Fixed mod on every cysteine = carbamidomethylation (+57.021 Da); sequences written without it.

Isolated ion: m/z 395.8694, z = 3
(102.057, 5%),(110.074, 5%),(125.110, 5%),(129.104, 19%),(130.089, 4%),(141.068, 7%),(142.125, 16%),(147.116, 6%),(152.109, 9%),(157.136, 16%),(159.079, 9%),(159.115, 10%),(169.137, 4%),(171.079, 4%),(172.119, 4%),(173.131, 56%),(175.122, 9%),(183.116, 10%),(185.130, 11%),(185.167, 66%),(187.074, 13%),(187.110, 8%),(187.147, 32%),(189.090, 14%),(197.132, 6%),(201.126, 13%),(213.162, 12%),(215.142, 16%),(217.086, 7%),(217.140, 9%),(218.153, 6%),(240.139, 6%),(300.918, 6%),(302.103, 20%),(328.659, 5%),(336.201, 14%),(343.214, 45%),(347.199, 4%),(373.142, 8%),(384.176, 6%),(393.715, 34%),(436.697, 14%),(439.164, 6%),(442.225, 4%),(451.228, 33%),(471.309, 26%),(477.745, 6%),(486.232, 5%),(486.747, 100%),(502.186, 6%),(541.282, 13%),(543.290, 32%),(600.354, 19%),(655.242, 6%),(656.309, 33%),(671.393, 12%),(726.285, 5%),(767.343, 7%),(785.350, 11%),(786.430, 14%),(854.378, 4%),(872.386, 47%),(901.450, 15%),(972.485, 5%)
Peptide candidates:
1. LTVSEN[Deamidated]GHEAK, high
Molecular formula: C49H80N14O20; Theoretical neutral mass: 1184.5673 Da; Mass error: +16.0 ppm; Matched intensity: 29%
Ion assignments:
(102.057, 5%) <imm. E>,(110.074, 5%) <imm. H>,(125.110, 5%) <?>,(129.104, 19%) <y1-H2O>,(130.089, 4%) <y1-NH3>,(141.068, 7%) <?>,(142.125, 16%) <?>,(147.116, 6%) <y1>,(152.109, 9%) <?>,(157.136, 16%) <?>,(159.079, 9%) <?>,(159.115, 10%) <?>,(169.137, 4%) <?>,(171.079, 4%) <?>,(172.119, 4%) <?>,(173.131, 56%) <?>,(175.122, 9%) <?>,(183.116, 10%) <?>,(185.130, 11%) <?>,(185.167, 66%) <?>,(187.074, 13%) <?>,(187.110, 8%) <?>,(187.147, 32%) <a2>,(189.090, 14%) <?>,(197.132, 6%) <b2-H2O>,(201.126, 13%) <y2-NH3>,(213.162, 12%) <?>,(215.142, 16%) <b2>,(217.086, 7%) <?>,(217.140, 9%) <?>,(218.153, 6%) <y2>,(240.139, 6%) <?>,(300.918, 6%) <?>,(302.103, 20%) <int(EN[Deamidated]G)>,(328.659, 5%) <y6++>,(336.201, 14%) <?>,(343.214, 45%) <?>,(347.199, 4%) <y3>,(373.142, 8%) <?>,(384.176, 6%) <y7-H2O++>,(393.715, 34%) <?>,(436.697, 14%) <y8++>,(439.164, 6%) <int(EN[Deamidated]GH)>,(442.225, 4%) <?>,(451.228, 33%) <?>,(471.309, 26%) <?>,(477.745, 6%) <?>,(486.232, 5%) <y9++>,(486.747, 100%) <?>,(502.186, 6%) <?>,(541.282, 13%) <y5>,(543.290, 32%) <?>,(600.354, 19%) <?>,(655.242, 6%) <?>,(656.309, 33%) <y6>,(671.393, 12%) <?>,(726.285, 5%) <?>,(767.343, 7%) <y7-H2O>,(785.350, 11%) <y7>,(786.430, 14%) <?>,(854.378, 4%) <y8-H2O>,(872.386, 47%) <y8>,(901.450, 15%) <?>,(972.485, 5%) <?>

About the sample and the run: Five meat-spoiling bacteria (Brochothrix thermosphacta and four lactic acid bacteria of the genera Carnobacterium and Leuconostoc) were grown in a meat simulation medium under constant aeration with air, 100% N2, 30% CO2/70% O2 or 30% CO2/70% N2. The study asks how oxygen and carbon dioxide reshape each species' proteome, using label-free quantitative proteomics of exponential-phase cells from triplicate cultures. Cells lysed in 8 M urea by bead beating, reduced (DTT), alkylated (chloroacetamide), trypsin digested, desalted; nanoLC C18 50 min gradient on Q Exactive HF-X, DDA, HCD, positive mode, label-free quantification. Recorded for this sample: material: bacterial cells; medium: meat simulation medium; time: exponential growth phase. For digestion, trypsin was used. Recorded with HCD fragmentation (instrument: Q Exactive HF-X).